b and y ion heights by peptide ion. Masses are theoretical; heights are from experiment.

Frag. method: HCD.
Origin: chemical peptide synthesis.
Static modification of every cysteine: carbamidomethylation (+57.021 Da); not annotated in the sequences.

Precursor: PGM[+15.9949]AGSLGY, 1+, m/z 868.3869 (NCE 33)
-----
'302.117': 1000 [b3]
'373.154': 500 [b4]
'517.208': 370 [b6]
'430.175': 300 [b5]
'155.081': 260 [b2]
'630.292': 140 [b7]
'687.313': 90 [b8]
'567.277': 70 [y6]
'352.187': 50 [y3]
'496.240': 50 [y5]
'239.103': 40 [y2]
'714.313': 40 [y7]
'182.081': 30 [y1]
-----

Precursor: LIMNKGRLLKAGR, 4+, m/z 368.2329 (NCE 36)
-----
'556.854': 1000 [y10++]
'175.119': 770 [y1]
'622.374': 520 [y11++]
'499.833': 470 [y9++]
'435.785': 390 [y8++]
'303.178': 240 [y3]
'431.272': 160 [y4]
'232.140': 120 [y2]
'657.441': 110 [y6]
'415.252': 100 [y11+++]
'544.357': 60 [y5]
'227.175': 40 [b2]
-----

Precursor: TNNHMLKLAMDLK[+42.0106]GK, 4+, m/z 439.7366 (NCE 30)
-----
'374.240': 1000 [y3]
'602.351': 490 [y5]
'204.134': 410 [y2]
'487.324': 340 [y4]
'635.308': 260 [b11++]
'804.428': 230 [y7]
'733.391': 200 [y6]
'552.297': 170 [y14+++]
'147.113': 160 [y1]
'711.324': 130 [b6]
'512.274': 110 [b9++]
'514.283': 110 [y13+++]
'917.512': 90 [y8]
'216.098': 80 [b2]
'476.268': 70 [y12+++]
'476.755': 60 [b8++]
'645.370': 60 [y11++]
'713.899': 60 [y12++]
'467.200': 50 [b4]
'579.849': 50 [y10++]
'598.240': 50 [b5]
'244.166': 40 [y4++]
'523.307': 40 [y9++]
'691.850': 30 [b12++]
'187.624': 20 [y3++]
'423.874': 20 [b11+++]
'577.794': 20 [b10++]
'839.419': 20 [b7]
'367.199': 10 [y6++]
-----

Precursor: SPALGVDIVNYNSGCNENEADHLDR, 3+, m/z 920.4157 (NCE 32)
-----
'256.129': 1000 [b3]
'540.289': 520 [y4]
'185.092': 390 [b2]
'1196.017': 350 [y21++]
'175.119': 330 [y1]
'655.316': 260 [y5]
'369.213': 200 [b4]
'969.438': 200 [y8]
'403.230': 190 [y3]
'640.330': 190 [b7]
'1429.576': 190 [y12]
'525.303': 180 [b6]
'897.361': 110 [y15++]
'954.382': 110 [y16++]
'1003.917': 110 [y17++]
'726.353': 100 [y6]
'1212.524': 90 [y10]
'1516.608': 90 [y13]
'1630.651': 90 [y14]
'426.235': 80 [b5]
'1117.972': 80 [y19++]
'606.766': 70 [y10++]
'1252.559': 70 [y22++]
'290.146': 60 [y2]
-----

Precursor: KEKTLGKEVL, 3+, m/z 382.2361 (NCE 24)
-----
'507.303': 1000 [b9++]
'132.102': 900 [y1]
'545.329': 610 [y5]
'329.200': 400 [b6++]
'457.769': 370 [b8++]
'508.803': 230 [y9++]
'386.240': 190 [b3]
'658.413': 160 [y6]
'329.710': 90 [y6++]
'444.282': 90 [y8++]
'300.689': 80 [b5++]
'258.145': 70 [b2]
'231.170': 60 [y2]
'360.213': 60 [y3]
'488.308': 60 [y4]
'657.393': 60 [b6]
'759.461': 60 [y7]
'487.287': 50 [b4]
'914.531': 50 [b8]
'393.248': 40 [b7++]
-----

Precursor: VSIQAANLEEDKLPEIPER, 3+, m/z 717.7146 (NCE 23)
-----
'862.447': 1000 [y15++]
'926.494': 880 [b9]
'740.394': 597 [y6]
'826.928': 537 [y14++]
'983.018': 269 [y17++]
'1026.534': 269 [y18++]
'370.701': 224 [y6++]
'187.108': 194 [b2]
'791.410': 194 [y13++]
'706.375': 149 [b13++]
'428.250': 119 [b4]
'401.214': 104 [y3]
'499.287': 75 [b5]
'613.325': 75 [y10++]
'677.846': 75 [y11++]
'734.388': 60 [y12++]
'300.192': 45 [b3]
'514.298': 45 [y4]
'570.325': 45 [b6]
'649.833': 45 [b12++]
'853.478': 45 [y7]
'1411.743': 45 [b13]
'427.243': 30 [y7++]
'491.290': 30 [y8++]
'548.803': 30 [y9++]
'643.341': 30 [y5]
'175.119': 15 [y1]
'684.367': 15 [b7]
'797.452': 15 [b8]
'1225.642': 15 [y10]
'1298.659': 15 [b12]
-----

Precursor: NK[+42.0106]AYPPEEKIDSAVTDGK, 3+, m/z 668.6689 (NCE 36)
-----
'743.375': 1000 [y14++]
'285.156': 700 [b2]
'694.849': 320 [y13++]
'356.193': 310 [b3]
'204.134': 280 [y2]
'420.209': 250 [y4]
'792.373': 160 [y8]
'1388.690': 160 [y13]
'319.161': 140 [y3]
'677.346': 140 [y7]
'147.113': 120 [y1]
'905.457': 120 [y9]
'519.277': 80 [y5]
'1033.552': 70 [y10]
'1162.595': 50 [y11]
'590.314': 40 [y6]
'1291.638': 40 [y12]
'1485.722': 40 [b13]
'824.907': 30 [y15++]
'517.280': 20 [y10++]
'646.322': 20 [y12++]
-----

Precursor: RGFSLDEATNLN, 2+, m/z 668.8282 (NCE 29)
-----
'1091.512': 1000 [b10]
'876.421': 500 [b8]
'805.384': 460 [b7]
'133.061': 410 [y1]
'602.801': 340 [b11++]
'977.469': 340 [b9]
'246.145': 280 [y2]
'676.341': 270 [b6]
'1204.596': 190 [b11]
'438.714': 160 [b8++]
'489.238': 150 [b9++]
'561.314': 150 [b5]
'403.196': 120 [b7++]
'546.259': 80 [b10++]
'360.188': 50 [y3]
-----

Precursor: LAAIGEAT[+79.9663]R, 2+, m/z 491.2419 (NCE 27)
-----
'613.234': 1000 [y5]
'185.128': 760 [b2]
'256.166': 700 [b3]
'797.355': 650 [y7]
'726.318': 350 [y6]
'868.392': 250 [y8]
'175.119': 70 [y1]
'363.663': 60 [y6++]
'369.250': 60 [b4]
'399.181': 50 [y7++]
'556.213': 40 [y4]
'427.170': 30 [y3]
'434.700': 30 [y8++]
-----